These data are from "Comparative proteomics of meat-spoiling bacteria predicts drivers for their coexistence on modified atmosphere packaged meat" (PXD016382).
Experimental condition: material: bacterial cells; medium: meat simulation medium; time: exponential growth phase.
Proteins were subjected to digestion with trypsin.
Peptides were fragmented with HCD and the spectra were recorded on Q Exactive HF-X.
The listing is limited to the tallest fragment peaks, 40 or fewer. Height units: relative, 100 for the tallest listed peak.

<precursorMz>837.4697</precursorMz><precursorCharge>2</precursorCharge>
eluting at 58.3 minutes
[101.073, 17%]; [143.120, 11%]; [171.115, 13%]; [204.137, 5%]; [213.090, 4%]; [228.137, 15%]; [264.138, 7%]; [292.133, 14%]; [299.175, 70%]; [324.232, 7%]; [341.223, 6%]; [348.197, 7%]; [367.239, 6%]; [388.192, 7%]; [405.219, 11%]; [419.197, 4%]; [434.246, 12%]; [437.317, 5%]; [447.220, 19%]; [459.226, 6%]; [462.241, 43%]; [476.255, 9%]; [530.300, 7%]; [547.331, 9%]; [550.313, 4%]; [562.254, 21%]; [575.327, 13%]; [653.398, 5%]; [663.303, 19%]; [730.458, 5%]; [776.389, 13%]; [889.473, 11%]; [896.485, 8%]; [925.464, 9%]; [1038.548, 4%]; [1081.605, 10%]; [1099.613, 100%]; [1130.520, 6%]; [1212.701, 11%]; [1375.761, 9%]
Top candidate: AVQYLPILLTN[+0.9840]GADGK
Match probability: 0.99
PTMs: deamidation on N11
Formula: C76H124N18O24
Monoisotopic mass: 1672.9036 Da
Precursor error: +12.7 ppm
Explained intensity: 81%
Cleavages seen: 9 of 15
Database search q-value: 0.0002
Neutral mass: 1672.925 Da
Stretches of unproven order: A1-V2, P6-I7, N11-D14, G15-K16
Marked peaks: 101.073 -> imm(Q), 143.120 -> a2, 171.115 -> b2, 204.137 -> y2, 228.137 -> int. VQ, 264.138 -> int. QY-CO, 292.133 -> int. QY, 299.175 -> b3, 324.232 -> int. LPI, 405.219 -> int. QYL, 434.246 -> a4, 437.317 -> int. LPIL, 462.241 -> b4, 547.331 -> a5, 550.313 -> y11 2+, 562.254 -> y6, 575.327 -> b5, 653.398 -> int. PILLTN[+0.9840], 663.303 -> y7, 776.389 -> y8, 889.473 -> y9, 1081.605 -> y11-H2O, 1099.613 -> y11, 1212.701 -> y12, 1375.761 -> y13